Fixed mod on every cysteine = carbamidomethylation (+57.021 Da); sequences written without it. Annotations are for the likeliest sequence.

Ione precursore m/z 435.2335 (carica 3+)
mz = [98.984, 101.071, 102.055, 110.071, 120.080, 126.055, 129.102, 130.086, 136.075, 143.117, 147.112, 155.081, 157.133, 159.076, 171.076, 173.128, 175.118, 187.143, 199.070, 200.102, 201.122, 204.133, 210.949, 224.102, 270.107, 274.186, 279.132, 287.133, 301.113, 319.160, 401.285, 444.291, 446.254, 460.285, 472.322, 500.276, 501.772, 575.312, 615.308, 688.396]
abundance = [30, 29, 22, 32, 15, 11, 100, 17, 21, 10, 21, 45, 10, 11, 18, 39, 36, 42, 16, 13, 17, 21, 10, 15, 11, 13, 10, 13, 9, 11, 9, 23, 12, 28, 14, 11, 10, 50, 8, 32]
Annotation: 101.071 = Q immonium, 102.055 = a1, 129.102 = y1-18, 130.086 = y1-17, 147.112 = y1, 199.070 = b2-18, 270.107 = b3-18, 287.133 = SAQ internal, 301.113 = DGGA internal, 460.285 = y5, 500.276 = y10-17(2+), 575.312 = y6, 688.396 = y7
ID: ESAQSIIDGGAKK, probability 90%
PTMs: none
Elemental formula: C54H94N16O21
Precursor error: +0.6 ppm
Backbone bonds with an ion: 4 of 12
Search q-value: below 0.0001
Source protein: Glyceraldehyde-3-phosphate dehydrogenase (GapC1, Q9M7R4)
Residues: 144-156
Organism: Phaeodactylum tricornutum
Neutral mass: 1302.679 Da

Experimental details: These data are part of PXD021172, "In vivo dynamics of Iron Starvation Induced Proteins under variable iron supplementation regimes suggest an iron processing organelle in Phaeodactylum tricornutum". Material from Phaeodactylum tricornutum was analysed. Sample conditions: material: cells. Proteolytic enzyme: trypsin. Note that the instrument was Q Exactive Plus.